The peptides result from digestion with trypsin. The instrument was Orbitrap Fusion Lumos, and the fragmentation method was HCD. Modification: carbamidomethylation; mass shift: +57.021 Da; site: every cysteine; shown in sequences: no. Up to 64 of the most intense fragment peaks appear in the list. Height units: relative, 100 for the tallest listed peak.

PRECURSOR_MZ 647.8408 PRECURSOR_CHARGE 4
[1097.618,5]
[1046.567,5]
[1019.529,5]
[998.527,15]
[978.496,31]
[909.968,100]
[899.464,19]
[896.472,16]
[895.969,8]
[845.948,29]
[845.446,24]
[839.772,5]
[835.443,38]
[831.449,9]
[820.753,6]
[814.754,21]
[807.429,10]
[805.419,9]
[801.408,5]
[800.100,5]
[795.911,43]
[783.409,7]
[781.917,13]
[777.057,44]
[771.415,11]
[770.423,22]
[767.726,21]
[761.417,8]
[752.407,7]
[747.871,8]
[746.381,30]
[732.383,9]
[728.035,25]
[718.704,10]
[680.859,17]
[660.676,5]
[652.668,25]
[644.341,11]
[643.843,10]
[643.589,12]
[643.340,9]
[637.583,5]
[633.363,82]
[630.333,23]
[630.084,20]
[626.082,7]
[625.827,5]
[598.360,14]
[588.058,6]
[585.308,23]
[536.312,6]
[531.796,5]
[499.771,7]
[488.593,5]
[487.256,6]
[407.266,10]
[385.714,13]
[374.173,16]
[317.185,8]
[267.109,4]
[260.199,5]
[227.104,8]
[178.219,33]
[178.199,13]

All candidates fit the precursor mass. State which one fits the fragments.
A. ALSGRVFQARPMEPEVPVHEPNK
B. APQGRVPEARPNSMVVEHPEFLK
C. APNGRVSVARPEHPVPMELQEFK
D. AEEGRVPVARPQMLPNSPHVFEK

Answer: B
Match counts for b and y ions: 4 for A, 27 for B, 4 for C and 2 for D.

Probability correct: 99%
Assigned peaks: int. PE = 227.104, y2 = 260.199, int. EH = 267.109, y5^2+ = 317.185, int. PEF = 374.173, y6^2+ = 385.714, y3 = 407.266, int. PEFL = 487.256, y8^2+ = 499.771, b10^2+ = 531.796, y4 = 536.312, y15^3+ = 585.308, y22^4+ = 630.084, y22^4+ 13C = 630.333, y5 = 633.363, prec-18^4+ = 643.340, prec-17^4+ = 643.589, prec-17^4+ 13C = 643.843, b18^3+ = 652.668, y17^3+ = 660.676, b13^2+ = 680.859, b20^3+ = 728.035, b14^2+ = 746.381, y6-18 = 752.407, y6 = 770.423, b21^3+ = 777.057, b15^2+ = 795.911, y21^3+ = 807.429, b22^3+ = 814.754, b8 = 835.443, y22^3+ = 839.772, b16^2+ = 845.446, b16^2+ 13C = 845.948, y7 = 899.464, b17^2+ = 909.968, b18^2+ = 978.496, y8 = 998.527, y9 = 1097.618